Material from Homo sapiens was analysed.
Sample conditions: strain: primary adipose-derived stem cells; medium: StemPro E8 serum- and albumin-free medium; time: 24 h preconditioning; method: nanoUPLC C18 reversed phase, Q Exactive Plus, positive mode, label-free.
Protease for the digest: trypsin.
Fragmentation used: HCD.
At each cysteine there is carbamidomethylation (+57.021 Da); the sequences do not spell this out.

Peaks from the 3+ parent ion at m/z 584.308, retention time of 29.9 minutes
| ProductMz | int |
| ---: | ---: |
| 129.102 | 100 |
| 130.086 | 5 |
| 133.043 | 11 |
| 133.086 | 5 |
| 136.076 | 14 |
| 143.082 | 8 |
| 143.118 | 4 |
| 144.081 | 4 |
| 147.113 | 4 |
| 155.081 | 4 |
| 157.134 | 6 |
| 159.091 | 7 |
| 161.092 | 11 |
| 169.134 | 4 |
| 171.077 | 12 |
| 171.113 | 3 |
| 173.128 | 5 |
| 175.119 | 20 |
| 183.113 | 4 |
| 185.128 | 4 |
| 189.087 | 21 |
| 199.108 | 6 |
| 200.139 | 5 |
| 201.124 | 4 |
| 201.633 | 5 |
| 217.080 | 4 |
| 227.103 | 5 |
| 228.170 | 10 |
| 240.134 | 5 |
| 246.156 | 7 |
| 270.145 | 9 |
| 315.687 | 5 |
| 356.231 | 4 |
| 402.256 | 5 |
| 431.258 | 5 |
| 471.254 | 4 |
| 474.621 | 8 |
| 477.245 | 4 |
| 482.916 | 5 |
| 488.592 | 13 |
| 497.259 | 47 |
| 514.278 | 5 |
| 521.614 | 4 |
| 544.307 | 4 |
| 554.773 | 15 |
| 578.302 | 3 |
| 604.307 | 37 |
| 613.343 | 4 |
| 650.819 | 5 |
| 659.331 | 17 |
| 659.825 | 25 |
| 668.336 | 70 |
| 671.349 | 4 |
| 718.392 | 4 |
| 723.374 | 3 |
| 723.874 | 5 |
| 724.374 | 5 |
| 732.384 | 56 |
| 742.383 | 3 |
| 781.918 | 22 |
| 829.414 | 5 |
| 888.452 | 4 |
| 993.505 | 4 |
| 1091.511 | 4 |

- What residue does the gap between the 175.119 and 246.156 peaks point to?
  Between the peaks lies a gap of 71.037, matching alanine (A), for which the residue mass is 71.037.

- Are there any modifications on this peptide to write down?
  No, none.

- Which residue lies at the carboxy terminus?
  Arginine (R).

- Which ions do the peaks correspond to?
  175.119 = y1 | 246.156 = y2 | 402.256 = y3 | 201.633 = y3++ | 315.687 = y5++ | 993.505 = y8 | 497.259 = y8++ | 554.773 = y9++ | 604.307 = y10++ | 668.336 = y11++ | 732.384 = y12++ | 488.592 = y12+++ | 781.918 = y13++ | 521.614 = y13+++ | 189.087 = b2 | 544.307 = b5 | 514.278 = y4-NH3 | 613.343 = y5-NH3 | 742.383 = y6-NH3 | 829.414 = y7-NH3 | 1091.511 = y9-NH3 | 659.331 = y11-H2O++ | 659.825 = y11-NH3++ | 723.374 = y12-H2O++ | 723.874 = y12-NH3++ | 171.077 = b2-H2O | 270.145 = b3-H2O | 888.452 = b8-NH3 | 161.092 = a2 | 578.302 = precursor-H2O+++ | 173.128 = internal-TV-CO | 183.113 = internal-TV-H2O | 201.124 = internal-TV | 217.080 = internal-SE | 228.170 = internal-VK | 356.231 = internal-VKQ | 471.254 = internal-KQVD | 724.374 = y12-NH3++ iso1

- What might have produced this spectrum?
  STVKQVDFSEVERAR
Confidence in the match: 99%
Could also be: -